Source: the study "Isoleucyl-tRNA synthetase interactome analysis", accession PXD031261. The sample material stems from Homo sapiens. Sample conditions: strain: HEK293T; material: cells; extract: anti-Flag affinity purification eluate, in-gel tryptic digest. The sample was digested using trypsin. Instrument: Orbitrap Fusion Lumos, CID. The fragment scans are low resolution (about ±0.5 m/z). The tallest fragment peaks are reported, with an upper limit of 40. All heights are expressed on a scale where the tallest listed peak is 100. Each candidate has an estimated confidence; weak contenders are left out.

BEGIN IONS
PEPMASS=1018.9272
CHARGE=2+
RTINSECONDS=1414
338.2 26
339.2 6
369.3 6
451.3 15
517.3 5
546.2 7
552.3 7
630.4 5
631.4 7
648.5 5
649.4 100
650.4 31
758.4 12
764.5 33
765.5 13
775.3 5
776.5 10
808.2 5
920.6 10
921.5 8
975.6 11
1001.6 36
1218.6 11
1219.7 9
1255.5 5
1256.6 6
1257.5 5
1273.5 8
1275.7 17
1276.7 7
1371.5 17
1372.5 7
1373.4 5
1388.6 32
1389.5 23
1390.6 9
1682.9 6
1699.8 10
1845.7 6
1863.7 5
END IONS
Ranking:
  IDMSSNNGC[+47.9847]M[+15.9949]RDPTLYR | 50%
  IDM[+15.9949]SSNNGC[+47.9847]MRDPTLYR | 35%
The site of the modification is ambiguous.
Precursor neutral mass: 2035.840 Da
What each peak is, taking the likeliest candidate: {"y2": 338.2, "y3": 451.3, "y4": 552.3, "y5": 649.4, "y6": 764.5, "y7": 920.6, "y9": 1218.6, "y10": 1275.7, "b11": 1273.5, "b12": 1388.6, "b15": 1699.8, "b5-NH3": 517.3, "b6-H2O": 630.4, "b11-H2O": 1255.5, "b11-NH3": 1256.6, "b12-NH3": 1371.5, "b16-NH3": 1845.7, "y5 13C": 650.4, "y6 13C": 765.5, "y7 13C": 921.5, "y9 13C": 1219.7, "y10 13C": 1276.7, "b12-NH3 13C": 1372.5, "b12 13C": 1389.5}